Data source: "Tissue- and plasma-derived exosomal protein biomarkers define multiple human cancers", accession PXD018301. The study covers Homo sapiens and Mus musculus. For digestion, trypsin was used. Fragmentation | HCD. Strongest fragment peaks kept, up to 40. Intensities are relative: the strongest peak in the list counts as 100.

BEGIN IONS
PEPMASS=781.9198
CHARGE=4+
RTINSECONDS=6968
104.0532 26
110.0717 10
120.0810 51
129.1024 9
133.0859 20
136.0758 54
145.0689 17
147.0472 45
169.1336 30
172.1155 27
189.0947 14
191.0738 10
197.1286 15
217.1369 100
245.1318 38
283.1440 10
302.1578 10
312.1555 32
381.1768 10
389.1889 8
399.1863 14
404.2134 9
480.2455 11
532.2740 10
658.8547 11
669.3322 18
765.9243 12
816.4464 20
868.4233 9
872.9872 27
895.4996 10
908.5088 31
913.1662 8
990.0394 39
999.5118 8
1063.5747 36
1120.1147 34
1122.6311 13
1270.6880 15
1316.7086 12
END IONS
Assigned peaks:
104.05  M immonium
110.07  H immonium
120.08  F immonium
129.10  y1-H2O+
136.08  Y immonium
169.13  internal-PV-CO
197.13  internal-PV
217.14  a2+
245.13  b2+
302.16  b3+
312.16  internal-PVD
389.19  b4+
399.19  internal-SPVD
404.21  y4+
532.27  y5+
658.85  y11++
669.33  y6+
765.92  y13++
816.45  y14++
868.42  b9-H2O+
872.99  y15++
895.50  y8+
908.51  y16++
990.04  y17++
999.51  b10+
1063.57  y18++
1120.11  y19++
1122.63  y10+
1270.69  y22++
1316.71  y11+
Candidates, best first: {"MLGSPVDSVLFYAITTLH(+57.02)NLLLHQEGAK": 0.90}
Modifications: carbamidomethylation on H18
Calculated mass: 3123.6427 Da
Matched intensity: 80%
Bond coverage: 17 of 27
Residues whose order the peaks leave open: M1-L2, P5-V6, D7-V9, T16-L17, N19-L20, E25-K28